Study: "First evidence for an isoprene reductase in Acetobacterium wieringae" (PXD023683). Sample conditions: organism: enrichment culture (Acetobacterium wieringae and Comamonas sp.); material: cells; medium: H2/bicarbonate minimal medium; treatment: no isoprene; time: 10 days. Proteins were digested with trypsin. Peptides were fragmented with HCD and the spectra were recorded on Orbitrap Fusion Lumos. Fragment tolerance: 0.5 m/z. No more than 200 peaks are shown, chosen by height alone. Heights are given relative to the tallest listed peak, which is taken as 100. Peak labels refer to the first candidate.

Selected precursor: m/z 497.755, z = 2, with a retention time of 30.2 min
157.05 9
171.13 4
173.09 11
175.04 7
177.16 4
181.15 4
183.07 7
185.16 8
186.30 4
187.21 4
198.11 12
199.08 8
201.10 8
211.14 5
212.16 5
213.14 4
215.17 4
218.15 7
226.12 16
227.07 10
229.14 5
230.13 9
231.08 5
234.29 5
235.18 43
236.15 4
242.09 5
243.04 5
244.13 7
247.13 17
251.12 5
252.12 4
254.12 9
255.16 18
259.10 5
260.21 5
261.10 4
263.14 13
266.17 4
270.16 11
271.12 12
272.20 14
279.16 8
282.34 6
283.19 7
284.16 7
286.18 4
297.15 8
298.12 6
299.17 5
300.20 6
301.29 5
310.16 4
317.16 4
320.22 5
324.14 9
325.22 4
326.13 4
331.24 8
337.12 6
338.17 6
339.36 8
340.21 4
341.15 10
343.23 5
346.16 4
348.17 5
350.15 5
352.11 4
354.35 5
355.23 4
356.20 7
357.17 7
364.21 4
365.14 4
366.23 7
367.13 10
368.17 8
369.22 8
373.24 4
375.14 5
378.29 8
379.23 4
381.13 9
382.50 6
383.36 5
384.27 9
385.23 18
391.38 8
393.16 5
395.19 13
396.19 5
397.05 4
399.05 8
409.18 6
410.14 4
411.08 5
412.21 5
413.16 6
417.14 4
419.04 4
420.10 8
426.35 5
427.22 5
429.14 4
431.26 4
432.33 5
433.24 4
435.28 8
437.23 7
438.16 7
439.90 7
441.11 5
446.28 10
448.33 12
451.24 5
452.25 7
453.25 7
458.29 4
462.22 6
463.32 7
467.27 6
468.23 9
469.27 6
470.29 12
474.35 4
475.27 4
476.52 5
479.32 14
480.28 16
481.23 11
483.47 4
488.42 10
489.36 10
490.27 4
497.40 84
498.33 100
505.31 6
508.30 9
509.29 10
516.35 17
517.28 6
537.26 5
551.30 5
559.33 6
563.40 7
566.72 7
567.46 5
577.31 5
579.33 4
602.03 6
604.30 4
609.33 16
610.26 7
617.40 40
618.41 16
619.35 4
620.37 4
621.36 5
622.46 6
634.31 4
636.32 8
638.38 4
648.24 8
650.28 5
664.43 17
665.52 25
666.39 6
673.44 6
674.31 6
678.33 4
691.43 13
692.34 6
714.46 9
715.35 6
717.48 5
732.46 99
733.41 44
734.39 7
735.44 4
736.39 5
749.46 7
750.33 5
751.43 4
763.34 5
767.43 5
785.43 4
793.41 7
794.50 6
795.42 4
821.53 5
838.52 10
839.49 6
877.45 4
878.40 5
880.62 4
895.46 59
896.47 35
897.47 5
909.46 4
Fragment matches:
* 272.20 = y2 +PR
* 385.23 = y3 +I
* 516.35 = y4 +M
* 617.40 = y5 +T
* 732.46 = y6 +D
* 895.46 = y7 +Y
* 448.33 = y7++
* 263.14 = b2 +VY
* 378.29 = b3 +D
* 479.32 = b4 +T
* 255.16 = y2-NH3
* 235.18 = a2
* 517.28 = y4 isotope
* 618.41 = y5 isotope
* 733.41 = y6 isotope
* 896.47 = y7 isotope
Match: VYDTMIPR [99%]
Elemental formula: C44H71N11O13S
Share of listed intensity explained: 25%
Observed mass: 993.495 Da